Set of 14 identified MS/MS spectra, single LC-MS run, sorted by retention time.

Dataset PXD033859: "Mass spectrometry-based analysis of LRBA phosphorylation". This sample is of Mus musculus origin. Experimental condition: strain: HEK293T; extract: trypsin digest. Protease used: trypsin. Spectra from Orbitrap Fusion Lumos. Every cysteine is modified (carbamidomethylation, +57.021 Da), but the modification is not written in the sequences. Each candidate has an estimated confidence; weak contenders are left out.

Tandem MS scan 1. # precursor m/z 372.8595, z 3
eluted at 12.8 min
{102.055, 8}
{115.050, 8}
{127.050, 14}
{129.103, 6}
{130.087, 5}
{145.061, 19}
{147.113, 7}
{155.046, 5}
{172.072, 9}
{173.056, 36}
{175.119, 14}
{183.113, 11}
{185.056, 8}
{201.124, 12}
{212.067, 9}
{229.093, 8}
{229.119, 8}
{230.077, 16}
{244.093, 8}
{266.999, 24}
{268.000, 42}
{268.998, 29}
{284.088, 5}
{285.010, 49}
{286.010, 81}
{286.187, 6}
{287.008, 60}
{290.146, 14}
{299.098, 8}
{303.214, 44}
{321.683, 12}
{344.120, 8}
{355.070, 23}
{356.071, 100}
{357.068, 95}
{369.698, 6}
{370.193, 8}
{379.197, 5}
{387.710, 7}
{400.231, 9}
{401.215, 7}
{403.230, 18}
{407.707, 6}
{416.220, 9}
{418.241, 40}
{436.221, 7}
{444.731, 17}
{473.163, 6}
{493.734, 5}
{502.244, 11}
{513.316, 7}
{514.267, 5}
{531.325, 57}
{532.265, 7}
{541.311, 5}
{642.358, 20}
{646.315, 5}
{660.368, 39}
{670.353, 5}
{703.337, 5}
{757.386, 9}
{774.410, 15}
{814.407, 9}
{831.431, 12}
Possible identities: {"IDGGNELDRK": "99%"}
Elemental formula: C45H77N15O18
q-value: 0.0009
Ions assigned: 147.113 -> y1; 303.214 -> y2; 418.241 -> y3; 531.325 -> y4; 660.368 -> y5; 774.410 -> y6; 387.710 -> y6^2; 831.431 -> y7; 416.220 -> y7^2; 444.731 -> y8^2; 502.244 -> y9^2; 229.119 -> b2; 129.103 -> y1-H2O; 130.087 -> y1-NH3; 286.187 -> y2-NH3; 400.231 -> y3-H2O; 401.215 -> y3-NH3; 513.316 -> y4-H2O; 642.358 -> y5-H2O; 321.683 -> y5-H2O^2; 757.386 -> y6-NH3; 379.197 -> y6-NH3^2; 814.407 -> y7-NH3; 407.707 -> y7-NH3^2; 436.221 -> y8-NH3^2; 493.734 -> y9-NH3^2; 201.124 -> a2; 229.093 -> internal GGN; 230.077 -> internal DGG; 344.120 -> internal DGGN; 102.055 -> imm E

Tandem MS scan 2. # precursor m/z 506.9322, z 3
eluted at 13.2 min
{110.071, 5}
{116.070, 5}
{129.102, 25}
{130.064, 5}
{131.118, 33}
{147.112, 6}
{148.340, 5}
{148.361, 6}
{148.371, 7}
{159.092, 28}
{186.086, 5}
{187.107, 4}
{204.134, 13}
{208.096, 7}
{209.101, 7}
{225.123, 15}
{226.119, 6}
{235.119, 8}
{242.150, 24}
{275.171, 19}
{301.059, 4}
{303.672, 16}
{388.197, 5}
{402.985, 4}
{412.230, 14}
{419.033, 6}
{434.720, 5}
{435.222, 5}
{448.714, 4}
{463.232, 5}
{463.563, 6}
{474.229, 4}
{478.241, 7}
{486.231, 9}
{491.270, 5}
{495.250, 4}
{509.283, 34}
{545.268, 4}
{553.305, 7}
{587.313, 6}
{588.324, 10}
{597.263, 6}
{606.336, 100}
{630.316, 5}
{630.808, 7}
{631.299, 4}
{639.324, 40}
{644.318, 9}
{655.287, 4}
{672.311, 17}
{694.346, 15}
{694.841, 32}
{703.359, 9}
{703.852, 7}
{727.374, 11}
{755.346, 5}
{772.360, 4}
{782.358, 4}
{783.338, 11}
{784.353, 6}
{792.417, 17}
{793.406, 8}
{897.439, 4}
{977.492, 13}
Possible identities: {"LQGDKGQWPPHAGK": "99%"}
Elemental formula: C68H103N21O19
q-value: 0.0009
Ions assigned: 147.112 -> y1; 204.134 -> y2; 275.171 -> y3; 412.230 -> y4; 509.283 -> y5; 606.336 -> y6; 303.672 -> y6^2; 792.417 -> y7; 977.492 -> y9; 553.305 -> y10^2; 639.324 -> y12^2; 703.359 -> y13^2; 242.150 -> b2; 727.374 -> b7; 129.102 -> y1-H2O; 187.107 -> y2-NH3; 388.197 -> y7-NH3^2; 630.316 -> y12-H2O^2; 630.808 -> y12-NH3^2; 694.346 -> y13-H2O^2; 694.841 -> y13-NH3^2; 225.123 -> b2-NH3; 448.714 -> b8-NH3^2; 186.086 -> internal QG; 209.101 -> internal HA; 235.119 -> internal PH; 110.071 -> imm H; 159.092 -> imm W

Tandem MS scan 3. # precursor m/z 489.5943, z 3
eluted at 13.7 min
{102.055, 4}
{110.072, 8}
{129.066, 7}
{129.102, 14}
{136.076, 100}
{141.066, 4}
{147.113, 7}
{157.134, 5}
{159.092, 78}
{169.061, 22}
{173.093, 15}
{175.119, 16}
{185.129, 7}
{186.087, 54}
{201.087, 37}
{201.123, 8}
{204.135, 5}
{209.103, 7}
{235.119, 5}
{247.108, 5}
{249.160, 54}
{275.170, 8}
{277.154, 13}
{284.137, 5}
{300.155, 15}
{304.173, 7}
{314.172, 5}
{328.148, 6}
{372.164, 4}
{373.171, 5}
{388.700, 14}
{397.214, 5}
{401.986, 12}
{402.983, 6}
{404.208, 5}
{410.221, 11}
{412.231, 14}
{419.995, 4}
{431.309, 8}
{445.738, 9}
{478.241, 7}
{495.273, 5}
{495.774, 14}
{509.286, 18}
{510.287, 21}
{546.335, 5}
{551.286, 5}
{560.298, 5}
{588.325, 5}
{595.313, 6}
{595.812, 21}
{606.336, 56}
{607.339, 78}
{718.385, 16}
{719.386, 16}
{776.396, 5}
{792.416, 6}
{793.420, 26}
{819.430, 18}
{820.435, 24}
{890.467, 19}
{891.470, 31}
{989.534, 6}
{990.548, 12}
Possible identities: {"YLAEVATGDDKKR picked at isotope +1": "90%"}
Elemental formula: C63H104N18O22
Ions assigned: 175.119 -> y1; 431.309 -> y3; 546.335 -> y4; 718.385 -> y6; 819.430 -> y7; 410.221 -> y7^2; 890.467 -> y8; 445.738 -> y8^2; 989.534 -> y9; 495.273 -> y9^2; 595.313 -> y11^2; 277.154 -> b2; 551.286 -> y10-NH3^2; 249.160 -> a2; 300.155 -> internal AEV; 314.172 -> internal LAE; 102.055 -> imm E; 136.076 -> imm Y; 495.774 -> y9^2 isotope; 595.812 -> y11^2 isotope; 719.386 -> y6 isotope; 820.435 -> y7 isotope; 891.470 -> y8 isotope

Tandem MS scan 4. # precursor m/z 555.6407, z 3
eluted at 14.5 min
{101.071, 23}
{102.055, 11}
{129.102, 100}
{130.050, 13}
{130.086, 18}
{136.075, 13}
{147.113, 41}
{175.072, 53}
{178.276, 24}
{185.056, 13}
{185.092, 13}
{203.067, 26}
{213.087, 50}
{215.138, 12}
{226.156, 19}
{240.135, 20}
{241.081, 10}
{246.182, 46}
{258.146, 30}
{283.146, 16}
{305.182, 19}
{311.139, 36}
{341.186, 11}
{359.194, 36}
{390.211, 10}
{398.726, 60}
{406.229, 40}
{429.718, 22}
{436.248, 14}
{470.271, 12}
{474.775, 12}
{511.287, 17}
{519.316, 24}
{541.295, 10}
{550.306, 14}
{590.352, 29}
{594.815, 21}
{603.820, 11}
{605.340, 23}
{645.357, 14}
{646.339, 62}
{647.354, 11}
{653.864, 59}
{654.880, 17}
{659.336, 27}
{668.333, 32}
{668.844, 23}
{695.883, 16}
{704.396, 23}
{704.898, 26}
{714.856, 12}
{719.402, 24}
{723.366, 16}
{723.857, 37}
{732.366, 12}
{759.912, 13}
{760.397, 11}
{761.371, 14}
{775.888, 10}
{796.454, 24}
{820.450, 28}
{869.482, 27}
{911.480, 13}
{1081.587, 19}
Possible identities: {"SGITPKGLDGPRPNQK": "99%"}
Elemental formula: C71H121N23O23
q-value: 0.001
Ions assigned: 147.113 -> y1; 796.454 -> y7; 398.726 -> y7^2; 911.480 -> y8; 1081.587 -> y10; 541.295 -> y10^2; 605.340 -> y11^2; 653.864 -> y12^2; 704.396 -> y13^2; 258.146 -> b3; 359.194 -> b4; 869.482 -> b9; 695.883 -> b14^2; 759.912 -> b15^2; 129.102 -> y1-H2O; 130.086 -> y1-NH3; 390.211 -> y7-NH3^2; 645.357 -> y12-NH3^2; 240.135 -> b3-H2O; 341.186 -> b4-H2O; 101.071 -> imm Q; 704.898 -> y13^2 isotope

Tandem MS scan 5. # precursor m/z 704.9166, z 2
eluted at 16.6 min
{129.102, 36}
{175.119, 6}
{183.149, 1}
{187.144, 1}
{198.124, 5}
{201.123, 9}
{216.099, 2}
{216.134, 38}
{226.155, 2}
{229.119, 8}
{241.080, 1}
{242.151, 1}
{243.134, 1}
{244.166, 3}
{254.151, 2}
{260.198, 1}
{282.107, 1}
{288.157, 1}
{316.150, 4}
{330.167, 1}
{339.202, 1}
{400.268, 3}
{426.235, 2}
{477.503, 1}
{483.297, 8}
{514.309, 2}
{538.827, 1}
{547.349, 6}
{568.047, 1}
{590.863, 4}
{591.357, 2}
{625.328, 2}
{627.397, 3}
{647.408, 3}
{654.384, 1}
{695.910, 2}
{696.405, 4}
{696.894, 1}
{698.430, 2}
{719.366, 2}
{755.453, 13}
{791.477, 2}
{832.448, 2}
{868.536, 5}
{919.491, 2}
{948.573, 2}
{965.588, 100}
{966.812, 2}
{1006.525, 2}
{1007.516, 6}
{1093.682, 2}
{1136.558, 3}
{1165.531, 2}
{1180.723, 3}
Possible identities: {"DLSKPIGALNPKR": "99%"}
Elemental formula: C62H109N19O18
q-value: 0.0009
Ions assigned: 175.119 -> y1; 400.268 -> y3; 514.309 -> y4; 627.397 -> y5; 698.430 -> y6; 755.453 -> y7; 868.536 -> y8; 965.588 -> y9; 483.297 -> y9^2; 1093.682 -> y10; 547.349 -> y10^2; 1180.723 -> y11; 590.863 -> y11^2; 647.408 -> y12^2; 229.119 -> b2; 316.150 -> b3; 654.384 -> b6; 948.573 -> y9-NH3; 538.827 -> y10-NH3^2; 426.235 -> b4-H2O; 201.123 -> a2; 288.157 -> a3; 695.910 -> prec-H2O^2; 696.405 -> prec-NH3^2; 198.124 -> internal SK-H2O; 216.134 -> internal SK; 226.155 -> internal KP; 242.151 -> internal IGA; 339.202 -> internal PIGA

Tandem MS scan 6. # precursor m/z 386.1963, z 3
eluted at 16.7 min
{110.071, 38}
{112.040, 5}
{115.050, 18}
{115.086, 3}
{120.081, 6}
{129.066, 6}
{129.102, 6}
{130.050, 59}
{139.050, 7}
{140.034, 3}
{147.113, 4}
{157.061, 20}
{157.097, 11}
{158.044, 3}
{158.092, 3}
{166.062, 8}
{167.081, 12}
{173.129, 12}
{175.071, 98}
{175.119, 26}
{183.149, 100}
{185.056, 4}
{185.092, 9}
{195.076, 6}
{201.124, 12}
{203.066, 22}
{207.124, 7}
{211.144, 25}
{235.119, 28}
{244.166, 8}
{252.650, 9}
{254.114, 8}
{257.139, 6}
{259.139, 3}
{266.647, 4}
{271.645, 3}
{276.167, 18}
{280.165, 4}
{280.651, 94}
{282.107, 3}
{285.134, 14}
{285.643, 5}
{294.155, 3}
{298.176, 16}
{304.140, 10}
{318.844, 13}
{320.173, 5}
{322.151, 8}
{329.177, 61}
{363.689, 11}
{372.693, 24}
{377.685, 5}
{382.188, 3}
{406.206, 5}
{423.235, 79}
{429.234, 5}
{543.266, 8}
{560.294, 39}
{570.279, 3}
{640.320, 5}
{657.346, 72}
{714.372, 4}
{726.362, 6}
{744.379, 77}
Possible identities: {"DSPISPHFTR": "99%"}
Elemental formula: C51H77N15O16
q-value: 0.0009
Ions assigned: 175.119 -> y1; 276.167 -> y2; 423.235 -> y3; 560.294 -> y4; 280.651 -> y4^2; 657.346 -> y5; 329.177 -> y5^2; 744.379 -> y6; 372.693 -> y6^2; 429.234 -> y7^2; 318.844 -> y8^3; 203.066 -> b2; 158.092 -> y1-NH3; 259.139 -> y2-NH3; 406.206 -> y3-NH3; 543.266 -> y4-NH3; 271.645 -> y4-H2O^2; 640.320 -> y5-NH3; 320.173 -> y5-H2O^2; 726.362 -> y6-H2O; 363.689 -> y6-H2O^2; 185.056 -> b2-H2O; 282.107 -> b3-H2O; 175.071 -> a2; 157.097 -> internal SP-CO; 167.081 -> internal SP-H2O; 173.129 -> internal IS-CO; 183.149 -> internal PI-CO; 185.092 -> internal SP; 201.124 -> internal IS; 207.124 -> internal PH-CO; 211.144 -> internal PI; 235.119 -> internal PH; 257.139 -> internal HF-CO; 280.165 -> internal SPI-H2O; 285.134 -> internal HF; 298.176 -> internal SPI; 304.140 -> internal SPH-H2O; 322.151 -> internal SPH; 382.188 -> internal PHF; 110.071 -> imm H; 120.081 -> imm F

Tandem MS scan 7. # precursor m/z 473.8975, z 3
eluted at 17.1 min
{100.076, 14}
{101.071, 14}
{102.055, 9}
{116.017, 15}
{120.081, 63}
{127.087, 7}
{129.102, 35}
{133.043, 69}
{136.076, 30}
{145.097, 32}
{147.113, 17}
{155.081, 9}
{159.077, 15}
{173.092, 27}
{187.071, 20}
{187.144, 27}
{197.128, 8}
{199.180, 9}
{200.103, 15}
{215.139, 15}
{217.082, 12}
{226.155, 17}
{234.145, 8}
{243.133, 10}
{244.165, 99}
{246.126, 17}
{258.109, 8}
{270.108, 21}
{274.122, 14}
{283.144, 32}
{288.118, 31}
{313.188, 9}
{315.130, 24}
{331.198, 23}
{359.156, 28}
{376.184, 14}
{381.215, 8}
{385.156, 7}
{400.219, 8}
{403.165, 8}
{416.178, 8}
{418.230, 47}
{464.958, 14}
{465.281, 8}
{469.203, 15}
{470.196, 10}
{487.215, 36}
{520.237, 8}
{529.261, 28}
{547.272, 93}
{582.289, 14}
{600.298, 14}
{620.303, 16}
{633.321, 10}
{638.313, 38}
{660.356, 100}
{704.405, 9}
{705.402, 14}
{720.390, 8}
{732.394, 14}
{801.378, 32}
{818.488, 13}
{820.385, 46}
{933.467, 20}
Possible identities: {"ATDAQLCLESSPK": "99%"}
Elemental formula: C58H98N16O23S
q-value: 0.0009
Ions assigned: 147.113 -> y1; 244.165 -> y2; 331.198 -> y3; 418.230 -> y4; 547.272 -> y5; 660.356 -> y6; 820.385 -> y7; 933.467 -> y8; 173.092 -> b2; 288.118 -> b3; 359.156 -> b4; 487.215 -> b5; 600.298 -> b6; 129.102 -> y1-H2O; 226.155 -> y2-H2O; 313.188 -> y3-H2O; 400.219 -> y4-H2O; 529.261 -> y5-H2O; 155.081 -> b2-H2O; 270.108 -> b3-H2O; 469.203 -> b5-H2O; 582.289 -> b6-H2O; 145.097 -> a2; 159.077 -> internal DA-CO; 187.071 -> internal DA; 200.103 -> internal AQ; 215.139 -> internal LE-CO; 217.082 -> internal TD; 243.133 -> internal LE; 246.126 -> internal LC-CO; 274.122 -> internal LC; 315.130 -> internal DAQ; 385.156 -> internal CLE-H2O; 403.165 -> internal CLE; 416.178 -> internal TDAQ; 101.071 -> imm Q; 102.055 -> imm E; 133.043 -> imm C(cam)

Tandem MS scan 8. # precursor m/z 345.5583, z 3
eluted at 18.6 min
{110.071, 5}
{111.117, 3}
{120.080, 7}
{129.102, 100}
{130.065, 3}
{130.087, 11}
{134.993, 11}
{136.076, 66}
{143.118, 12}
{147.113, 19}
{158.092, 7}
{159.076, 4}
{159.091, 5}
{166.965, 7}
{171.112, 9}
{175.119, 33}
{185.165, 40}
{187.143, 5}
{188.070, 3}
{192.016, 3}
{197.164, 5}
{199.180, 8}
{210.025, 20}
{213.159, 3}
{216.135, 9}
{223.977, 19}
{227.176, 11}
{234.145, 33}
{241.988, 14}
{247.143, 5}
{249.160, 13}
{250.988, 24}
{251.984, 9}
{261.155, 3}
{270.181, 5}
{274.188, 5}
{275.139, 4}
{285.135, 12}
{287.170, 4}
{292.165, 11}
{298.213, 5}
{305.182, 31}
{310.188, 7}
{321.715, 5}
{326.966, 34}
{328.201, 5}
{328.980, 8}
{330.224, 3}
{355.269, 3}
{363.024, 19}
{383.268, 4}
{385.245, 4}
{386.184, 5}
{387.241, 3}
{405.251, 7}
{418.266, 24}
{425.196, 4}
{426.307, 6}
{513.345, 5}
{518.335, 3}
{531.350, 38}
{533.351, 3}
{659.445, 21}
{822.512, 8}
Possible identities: {"VIYKLLASK": "99%"}
Elemental formula: C50H87N11O12
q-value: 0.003
Ions assigned: 147.113 -> y1; 234.145 -> y2; 305.182 -> y3; 418.266 -> y4; 531.350 -> y5; 659.445 -> y6; 330.224 -> y6^2; 822.512 -> y7; 213.159 -> b2; 129.102 -> y1-H2O; 130.087 -> y1-NH3; 216.135 -> y2-H2O; 287.170 -> y3-H2O; 513.345 -> y5-H2O; 321.715 -> y6-NH3^2; 185.165 -> a2; 298.213 -> internal LLA; 355.269 -> internal KLL; 385.245 -> internal LLAS; 405.251 -> internal IYK; 426.307 -> internal KLLA; 518.335 -> internal IYKL; 136.076 -> imm Y

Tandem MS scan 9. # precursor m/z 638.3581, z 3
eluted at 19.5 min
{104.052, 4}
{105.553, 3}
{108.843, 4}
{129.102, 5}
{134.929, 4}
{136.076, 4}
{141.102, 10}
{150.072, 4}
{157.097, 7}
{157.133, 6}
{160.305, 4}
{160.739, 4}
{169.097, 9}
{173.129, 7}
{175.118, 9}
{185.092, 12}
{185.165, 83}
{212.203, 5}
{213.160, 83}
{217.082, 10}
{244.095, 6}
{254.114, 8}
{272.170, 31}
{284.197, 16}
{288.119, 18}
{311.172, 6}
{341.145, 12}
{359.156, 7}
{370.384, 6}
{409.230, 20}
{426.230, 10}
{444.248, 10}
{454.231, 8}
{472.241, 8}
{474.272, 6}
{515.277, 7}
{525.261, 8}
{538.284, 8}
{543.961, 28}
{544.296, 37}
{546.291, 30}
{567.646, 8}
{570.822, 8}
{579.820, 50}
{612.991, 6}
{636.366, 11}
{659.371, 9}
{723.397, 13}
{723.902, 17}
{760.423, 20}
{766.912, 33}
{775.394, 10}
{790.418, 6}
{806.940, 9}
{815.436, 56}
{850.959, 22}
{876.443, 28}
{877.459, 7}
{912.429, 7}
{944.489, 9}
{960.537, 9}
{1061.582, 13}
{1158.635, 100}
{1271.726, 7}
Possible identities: {"VIAPSSSLPTSLTIHHPR": "99%"}
Elemental formula: C85H141N25O25
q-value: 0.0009
Ions assigned: 175.118 -> y1; 272.170 -> y2; 409.230 -> y3; 546.291 -> y4; 659.371 -> y5; 760.423 -> y6; 960.537 -> y8; 1061.582 -> y9; 1158.635 -> y10; 579.820 -> y10^2; 1271.726 -> y11; 636.366 -> y11^2; 723.397 -> y13^2; 766.912 -> y14^2; 815.436 -> y15^2; 543.961 -> y15^3; 850.959 -> y16^2; 213.160 -> b2; 284.197 -> b3; 570.822 -> y10-H2O^2; 185.165 -> a2; 141.102 -> internal AP-CO; 157.097 -> internal PS-CO; 169.097 -> internal AP; 185.092 -> internal PS; 359.156 -> internal PSSS; 472.241 -> internal PSSSL; 544.296 -> y15^3 isotope; 723.902 -> y13^2 isotope

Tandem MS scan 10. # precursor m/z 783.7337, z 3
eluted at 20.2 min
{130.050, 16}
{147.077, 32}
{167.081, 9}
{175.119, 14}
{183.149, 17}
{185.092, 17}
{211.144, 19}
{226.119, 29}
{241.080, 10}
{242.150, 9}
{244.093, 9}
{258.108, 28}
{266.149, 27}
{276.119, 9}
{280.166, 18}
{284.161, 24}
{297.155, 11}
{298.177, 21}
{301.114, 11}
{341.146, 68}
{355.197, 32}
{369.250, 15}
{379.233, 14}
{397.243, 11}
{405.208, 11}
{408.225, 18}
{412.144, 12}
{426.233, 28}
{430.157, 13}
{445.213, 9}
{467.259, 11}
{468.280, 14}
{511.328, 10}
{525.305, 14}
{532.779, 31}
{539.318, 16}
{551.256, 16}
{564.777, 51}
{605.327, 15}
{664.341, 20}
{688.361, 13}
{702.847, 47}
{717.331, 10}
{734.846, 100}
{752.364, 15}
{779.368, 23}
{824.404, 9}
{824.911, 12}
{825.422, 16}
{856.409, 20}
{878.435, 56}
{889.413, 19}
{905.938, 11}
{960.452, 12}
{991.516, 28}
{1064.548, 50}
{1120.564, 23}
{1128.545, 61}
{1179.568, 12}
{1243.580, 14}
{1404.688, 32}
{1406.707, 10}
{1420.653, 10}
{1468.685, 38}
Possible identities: {"LPSVAAVGSVPQDPAAHM[Oxidation]SITER": "99%"}
Elemental formula: C100H165N29O34S
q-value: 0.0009
Ions assigned: 175.119 -> y1; 405.208 -> y3; 605.327 -> y5; 752.364 -> y6; 889.413 -> y7; 445.213 -> y7^2; 960.452 -> y8; 1128.545 -> y10; 564.777 -> y10^2; 1243.580 -> y11; 1468.685 -> y13; 734.846 -> y13^2; 856.409 -> y16^2; 905.938 -> y17^2; 211.144 -> b2; 298.177 -> b3; 397.243 -> b4; 468.280 -> b5; 539.318 -> b6; 688.361 -> y6-CH4SO; 825.422 -> y7-CH4SO; 1064.548 -> y10-CH4SO; 532.779 -> y10-CH4SO^2; 1179.568 -> y11-CH4SO; 1404.688 -> y13-CH4SO; 702.847 -> y13-CH4SO^2; 824.404 -> y16-CH4SO^2; 280.166 -> b3-H2O; 379.233 -> b4-H2O; 183.149 -> a2; 369.250 -> a4; 242.150 -> internal VAA; 266.149 -> internal PSV-H2O; 284.161 -> internal PSV; 341.146 -> internal PQD; 355.197 -> internal PSVA; 426.233 -> internal PSVAA; 525.305 -> internal PSVAAV; 824.911 -> y16-CH4SO^2 isotope

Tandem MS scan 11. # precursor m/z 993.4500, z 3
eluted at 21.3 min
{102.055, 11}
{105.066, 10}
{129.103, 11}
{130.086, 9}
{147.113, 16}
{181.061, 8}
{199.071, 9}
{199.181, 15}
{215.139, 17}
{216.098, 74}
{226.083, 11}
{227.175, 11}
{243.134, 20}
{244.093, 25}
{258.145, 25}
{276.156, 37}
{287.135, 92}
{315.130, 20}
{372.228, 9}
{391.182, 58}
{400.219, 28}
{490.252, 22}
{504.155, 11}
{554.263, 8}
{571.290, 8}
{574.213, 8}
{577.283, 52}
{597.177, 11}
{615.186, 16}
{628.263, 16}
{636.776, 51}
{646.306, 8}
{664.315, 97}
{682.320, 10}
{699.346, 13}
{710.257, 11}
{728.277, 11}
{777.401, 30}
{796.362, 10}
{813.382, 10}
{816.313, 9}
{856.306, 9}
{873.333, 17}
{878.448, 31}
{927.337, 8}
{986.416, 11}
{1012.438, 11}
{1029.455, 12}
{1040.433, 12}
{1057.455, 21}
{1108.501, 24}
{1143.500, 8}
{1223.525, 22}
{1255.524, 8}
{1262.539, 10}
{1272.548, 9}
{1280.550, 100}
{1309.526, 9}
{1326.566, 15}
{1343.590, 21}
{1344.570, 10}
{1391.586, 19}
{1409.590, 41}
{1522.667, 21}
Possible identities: {"SQALGNQNSENEALLEGDDDTLSSVDEK": "99%"}
Elemental formula: C119H192N34O55
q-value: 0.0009
Ions assigned: 147.113 -> y1; 276.156 -> y2; 391.182 -> y3; 490.252 -> y4; 577.283 -> y5; 664.315 -> y6; 777.401 -> y7; 878.448 -> y8; 1108.501 -> y10; 1223.525 -> y11; 1280.550 -> y12; 1409.590 -> y13; 1522.667 -> y14; 216.098 -> b2; 287.135 -> b3; 400.219 -> b4; 571.290 -> b6; 699.346 -> b7; 813.382 -> b8; 1029.455 -> b10; 1143.500 -> b11; 1272.548 -> b12; 1343.590 -> b13; 129.103 -> y1-H2O; 130.086 -> y1-NH3; 258.145 -> y2-H2O; 646.306 -> y6-H2O; 1262.539 -> y12-H2O; 1391.586 -> y13-H2O; 199.071 -> b2-NH3; 554.263 -> b6-NH3; 682.320 -> b7-NH3; 796.362 -> b8-NH3; 1012.438 -> b10-NH3; 1255.524 -> b12-NH3; 1326.566 -> b13-NH3; 372.228 -> a4; 199.181 -> internal LL-CO; 215.139 -> internal TL; 226.083 -> internal EN-H2O; 227.175 -> internal LL; 243.134 -> internal LE; 244.093 -> internal EN; 315.130 -> internal NEA; 102.055 -> imm E

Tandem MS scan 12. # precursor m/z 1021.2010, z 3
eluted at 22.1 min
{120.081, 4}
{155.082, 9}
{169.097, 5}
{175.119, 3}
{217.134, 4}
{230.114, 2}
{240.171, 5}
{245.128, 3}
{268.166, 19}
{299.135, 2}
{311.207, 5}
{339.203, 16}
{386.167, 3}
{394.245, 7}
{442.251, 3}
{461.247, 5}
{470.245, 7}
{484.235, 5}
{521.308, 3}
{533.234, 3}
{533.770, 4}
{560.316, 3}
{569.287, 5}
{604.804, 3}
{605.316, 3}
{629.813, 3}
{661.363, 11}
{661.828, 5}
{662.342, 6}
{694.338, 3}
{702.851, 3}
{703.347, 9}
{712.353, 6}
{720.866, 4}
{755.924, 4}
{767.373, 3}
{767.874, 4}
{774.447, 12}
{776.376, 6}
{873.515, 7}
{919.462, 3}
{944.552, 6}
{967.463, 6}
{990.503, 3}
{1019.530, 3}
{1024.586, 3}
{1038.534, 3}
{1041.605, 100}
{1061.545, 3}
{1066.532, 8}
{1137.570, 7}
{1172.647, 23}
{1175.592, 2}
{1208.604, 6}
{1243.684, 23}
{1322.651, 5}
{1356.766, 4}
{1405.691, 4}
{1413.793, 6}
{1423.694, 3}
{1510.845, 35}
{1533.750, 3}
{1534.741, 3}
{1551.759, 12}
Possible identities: {"FPSNSPVTHVAANTQPGLAMPAVITVTANR": "99%"}
Elemental formula: C134H217N39O41S
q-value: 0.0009
Ions assigned: 175.119 -> y1; 461.247 -> y4; 560.316 -> y5; 661.363 -> y6; 774.447 -> y7; 873.515 -> y8; 944.552 -> y9; 1041.605 -> y10; 521.308 -> y10^2; 1172.647 -> y11; 1243.684 -> y12; 1356.766 -> y13; 1413.793 -> y14; 1510.845 -> y15; 755.924 -> y15^2; 245.128 -> b2; 533.234 -> b5; 967.463 -> b9; 484.235 -> b9^2; 1066.532 -> b10; 533.770 -> b10^2; 1137.570 -> b11; 569.287 -> b11^2; 1208.604 -> b12; 604.804 -> b12^2; 1322.651 -> b13; 661.828 -> b13^2; 1423.694 -> b14; 712.353 -> b14^2; 1551.759 -> b15; 776.376 -> b15^2; 1024.586 -> y10-NH3; 1405.691 -> b14-H2O; 703.347 -> b14-H2O^2; 1533.750 -> b15-H2O; 1534.741 -> b15-NH3; 767.373 -> b15-H2O^2; 767.874 -> b15-NH3^2; 217.134 -> a2; 1038.534 -> a10; 155.082 -> internal PG; 169.097 -> internal PA; 230.114 -> internal TQ; 268.166 -> internal PGL; 299.135 -> internal PSN; 339.203 -> internal PGLA; 386.167 -> internal PSNS; 470.245 -> internal PGLAM; 120.081 -> imm F

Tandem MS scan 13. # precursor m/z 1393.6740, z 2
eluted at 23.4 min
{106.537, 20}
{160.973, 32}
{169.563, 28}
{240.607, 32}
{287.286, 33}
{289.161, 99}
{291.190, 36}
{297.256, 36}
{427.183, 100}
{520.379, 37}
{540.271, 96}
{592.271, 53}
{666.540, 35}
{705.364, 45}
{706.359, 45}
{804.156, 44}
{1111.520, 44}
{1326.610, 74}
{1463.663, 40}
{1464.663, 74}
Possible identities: {"[Gln->pyro-Glu]-QVTDLLDQSIQVHSQCFVITSDNR": "90%"}
Elemental formula: C118H188N34O42S
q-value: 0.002
Ions assigned: 289.161 -> y2; 592.271 -> y5; 705.364 -> y6; 1111.520 -> y9; 1326.610 -> y11; 1463.663 -> y12; 427.183 -> b4; 540.271 -> b5

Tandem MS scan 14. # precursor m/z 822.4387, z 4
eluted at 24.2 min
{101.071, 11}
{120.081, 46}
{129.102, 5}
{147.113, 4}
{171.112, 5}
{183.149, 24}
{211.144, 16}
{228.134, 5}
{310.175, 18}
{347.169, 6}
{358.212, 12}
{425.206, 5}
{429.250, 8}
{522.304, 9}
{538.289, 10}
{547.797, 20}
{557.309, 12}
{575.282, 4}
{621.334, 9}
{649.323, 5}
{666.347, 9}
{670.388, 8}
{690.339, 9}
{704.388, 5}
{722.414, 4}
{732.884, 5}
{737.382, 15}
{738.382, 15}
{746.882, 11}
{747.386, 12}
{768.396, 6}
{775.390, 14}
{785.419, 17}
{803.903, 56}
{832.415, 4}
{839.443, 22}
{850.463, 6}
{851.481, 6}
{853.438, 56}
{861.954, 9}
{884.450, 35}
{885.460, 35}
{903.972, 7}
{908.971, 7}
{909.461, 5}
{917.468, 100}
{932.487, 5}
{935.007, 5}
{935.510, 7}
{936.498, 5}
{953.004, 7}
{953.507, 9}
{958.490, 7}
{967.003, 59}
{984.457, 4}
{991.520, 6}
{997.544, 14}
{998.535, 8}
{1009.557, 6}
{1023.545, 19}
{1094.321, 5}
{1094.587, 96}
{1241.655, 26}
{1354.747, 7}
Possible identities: {"AVLTHSIQSAM[Oxidation]HSIGGVQVLFPLFAQLDYK": "98%"}
Elemental formula: C151H236N38O42S
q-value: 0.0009
Ions assigned: 147.113 -> y1; 310.175 -> y2; 425.206 -> y3; 538.289 -> y4; 666.347 -> y5; 737.382 -> y6; 884.450 -> y7; 997.544 -> y8; 1094.587 -> y9; 547.797 -> y9^2; 1241.655 -> y10; 621.334 -> y10^2; 1354.747 -> y11; 171.112 -> b2; 522.304 -> b5; 722.414 -> b7; 690.339 -> b13^2; 746.882 -> b14^2; 775.390 -> b15^2; 803.903 -> b16^2; 853.438 -> b17^2; 917.468 -> b18^2; 967.003 -> b19^2; 1023.545 -> b20^2; 129.102 -> y1-H2O; 649.323 -> y5-NH3; 991.520 -> b10-NH3; 958.490 -> b19-NH3^2; 183.149 -> internal PL-CO; 211.144 -> internal PL; 228.134 -> internal VQ; 347.169 -> internal FAQ; 358.212 -> internal LFP; 429.250 -> internal PLFA; 557.309 -> internal PLFAQ; 670.388 -> internal PLFAQL; 101.071 -> imm Q; 120.081 -> imm F; 747.386 -> b14^2 isotope; 885.460 -> y7 isotope